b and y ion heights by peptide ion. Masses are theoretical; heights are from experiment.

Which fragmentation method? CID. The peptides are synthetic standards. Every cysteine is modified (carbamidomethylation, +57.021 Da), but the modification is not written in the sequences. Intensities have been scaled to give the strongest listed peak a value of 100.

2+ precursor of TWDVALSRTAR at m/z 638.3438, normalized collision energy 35
246.156 : 3 y_2, 288.134 : 11 b_2, 295.672 : 2 y_5(2+)
347.204 : 6 y_3, 352.214 : 1 y_6(2+), 387.733 : 5 y_7(2+)
403.161 : 19 b_3, 437.267 : 100 y_8(2+), 465.246 : 2 b_8(2+)
494.780 : 12 y_9(2+), 502.230 : 3 b_4, 503.305 : 3 y_4
551.288 : 1 b_10(2+), 573.267 : 19 b_5, 587.820 : 6 y_10(2+)
590.337 : 4 y_5, 686.351 : 15 b_6, 703.421 : 2 y_6
773.383 : 1 b_7, 774.458 : 4 y_7, 873.526 : 1 y_8
929.484 : 6 b_8, 988.553 : 3 y_9, 1030.532 : 4 b_9
1101.569 : 18 b_10

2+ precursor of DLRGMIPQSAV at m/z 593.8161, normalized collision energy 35
189.123 : 1 y_2, 229.118 : 1 b_2, 276.155 : 2 y_3
287.144 : 1 b_5(2+), 343.686 : 1 b_6(2+), 385.219 : 3 b_3
392.213 : 1 b_7(2+), 404.214 : 1 y_4, 442.241 : 1 b_4
456.242 : 1 b_8(2+), 499.758 : 7 b_9(2+), 501.267 : 92 y_5
535.277 : 86 b_10(2+), 573.281 : 6 b_5, 614.351 : 5 y_6
686.365 : 100 b_6, 745.391 : 1 y_7, 783.418 : 1 b_7
802.413 : 3 y_8, 911.477 : 7 b_8, 958.514 : 2 y_9
998.509 : 4 b_9, 1069.546 : 1 b_10, 1071.598 : 1 y_10

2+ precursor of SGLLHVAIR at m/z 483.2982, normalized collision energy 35
145.061 : 1 b_2, 175.119 : 8 y_1, 254.648 : 1 b_5(2+)
258.145 : 31 b_3, 288.203 : 5 y_2, 298.187 : 35 y_5(2+)
304.182 : 1 b_6(2+), 354.729 : 34 y_6(2+), 359.240 : 36 y_3
371.229 : 5 b_4, 396.242 : 1 b_8(2+), 411.271 : 17 y_7(2+)
439.782 : 11 y_8(2+), 458.309 : 57 y_4, 508.288 : 18 b_5
595.367 : 100 y_5, 607.356 : 19 b_6, 678.393 : 7 b_7
708.452 : 27 y_6, 791.477 : 9 b_8, 821.536 : 1 y_7
878.557 : 1 y_8